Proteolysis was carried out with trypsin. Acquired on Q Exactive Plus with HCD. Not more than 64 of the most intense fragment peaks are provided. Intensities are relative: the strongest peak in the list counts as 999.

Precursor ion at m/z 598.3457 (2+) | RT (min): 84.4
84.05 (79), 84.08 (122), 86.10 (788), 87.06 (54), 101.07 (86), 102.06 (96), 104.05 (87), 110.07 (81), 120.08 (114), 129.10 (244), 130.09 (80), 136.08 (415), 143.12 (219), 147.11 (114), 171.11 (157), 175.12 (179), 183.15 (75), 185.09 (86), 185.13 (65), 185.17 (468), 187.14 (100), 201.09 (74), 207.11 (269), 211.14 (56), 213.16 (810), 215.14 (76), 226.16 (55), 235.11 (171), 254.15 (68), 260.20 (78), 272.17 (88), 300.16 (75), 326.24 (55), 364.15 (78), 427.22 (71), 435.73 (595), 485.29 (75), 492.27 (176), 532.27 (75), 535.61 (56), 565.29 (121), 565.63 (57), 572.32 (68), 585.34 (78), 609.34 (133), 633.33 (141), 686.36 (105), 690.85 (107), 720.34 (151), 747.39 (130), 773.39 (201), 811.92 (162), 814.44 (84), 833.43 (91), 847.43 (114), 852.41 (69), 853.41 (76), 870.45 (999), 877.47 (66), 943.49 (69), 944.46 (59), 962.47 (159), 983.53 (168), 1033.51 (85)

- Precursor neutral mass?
  It comes to 1194.677 Da, via (m/z − 1.00728) × 2.

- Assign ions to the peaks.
  175.12 y1 +R
485.29 y4 +PNV
572.32 y5 +S
686.36 y6 +N
773.39 y7 +S
870.45 y8 +P
435.73 y8^2
983.53 y9 +L
492.27 y9^2
213.16 b2 +LV
326.24 b3 +L
853.41 y8-NH3
427.22 y8-NH3^2
185.17 a2
183.15 internal LP-CO
185.09 internal PS
211.14 internal LP
86.10 immonium L/I
87.06 immonium N

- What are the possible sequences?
  LVLPSNSPNVR
Certainty: near certain, 99%
Next best: none in contention

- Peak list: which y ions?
  y1, y4, y5, y6, y7, y8 and y9.

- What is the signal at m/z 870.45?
  For m/z 870.45, the assignment is y8: the last 8 residues (PSNSPNVR), charge 1+.